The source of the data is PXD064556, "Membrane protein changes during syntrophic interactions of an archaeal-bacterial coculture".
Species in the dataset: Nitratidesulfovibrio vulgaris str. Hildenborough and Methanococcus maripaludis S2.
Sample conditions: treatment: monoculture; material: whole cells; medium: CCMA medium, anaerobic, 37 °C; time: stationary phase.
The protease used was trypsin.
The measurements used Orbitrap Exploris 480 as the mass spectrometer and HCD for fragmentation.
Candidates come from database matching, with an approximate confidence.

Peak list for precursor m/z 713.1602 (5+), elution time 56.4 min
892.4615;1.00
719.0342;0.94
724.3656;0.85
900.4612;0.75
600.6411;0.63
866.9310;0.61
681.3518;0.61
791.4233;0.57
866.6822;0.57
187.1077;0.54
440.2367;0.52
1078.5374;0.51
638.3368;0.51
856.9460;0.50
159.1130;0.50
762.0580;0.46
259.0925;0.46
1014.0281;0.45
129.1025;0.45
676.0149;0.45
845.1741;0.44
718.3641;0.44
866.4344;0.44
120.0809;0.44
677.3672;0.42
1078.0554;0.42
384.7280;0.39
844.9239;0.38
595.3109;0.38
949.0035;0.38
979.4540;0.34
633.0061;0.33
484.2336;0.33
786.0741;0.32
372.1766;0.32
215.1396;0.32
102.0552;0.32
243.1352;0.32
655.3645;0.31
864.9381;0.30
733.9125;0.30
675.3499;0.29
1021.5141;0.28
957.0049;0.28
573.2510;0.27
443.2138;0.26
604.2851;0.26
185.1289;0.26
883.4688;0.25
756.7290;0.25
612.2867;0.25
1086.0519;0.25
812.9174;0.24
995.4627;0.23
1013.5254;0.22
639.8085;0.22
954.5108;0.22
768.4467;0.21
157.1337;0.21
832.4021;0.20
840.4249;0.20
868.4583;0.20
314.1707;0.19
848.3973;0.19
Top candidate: VSEDAAKMFVEALEEIAM(ox)DIAKEAADLSKHAGR (leaning, 70%); VSEDAAKM(ox)FVEALEEIAMDIAKEAADLSKHAGR (doubtful, 30%)
The site of the modification is ambiguous.
Observed mass: 3560.765 Da
Peak labels (best match): imm. E at 102.06; imm. F at 120.08; internal-AL-CO at 157.13; a(2) at 159.11; internal-AL at 185.13; b(2) at 187.11; internal-LE-CO at 215.14; internal-LE at 243.14; internal-EE at 259.09; internal-EAL at 314.17; internal-LEE at 372.18; y(7)(2+) at 384.73; y(4) at 440.24; internal-EALE at 443.21; b(6) at 573.25; y(17)(3+) at 600.64; b(11)(2+) at 604.29; y(18)(3+) at 638.34; b(12)(2+) at 639.81; y(6) at 655.36; y(13)(2+) at 677.37; y(19)(3+) at 681.35; y(20)(3+) at 724.37; y(14)(2+) at 733.91; y(21)(3+) at 762.06; y(7) at 768.45; y(15)(2+) at 791.42; y(16)(2+) at 864.94; y(17)-CH4SO(2+) at 868.46; y(8) at 883.47; y(17)(2+) at 900.46; y(9) at 954.51; y(18)(2+) at 957.00; b(9) at 979.45; y(19)(2+) at 1021.51; b(10) at 1078.54; y(20)(2+) at 1086.05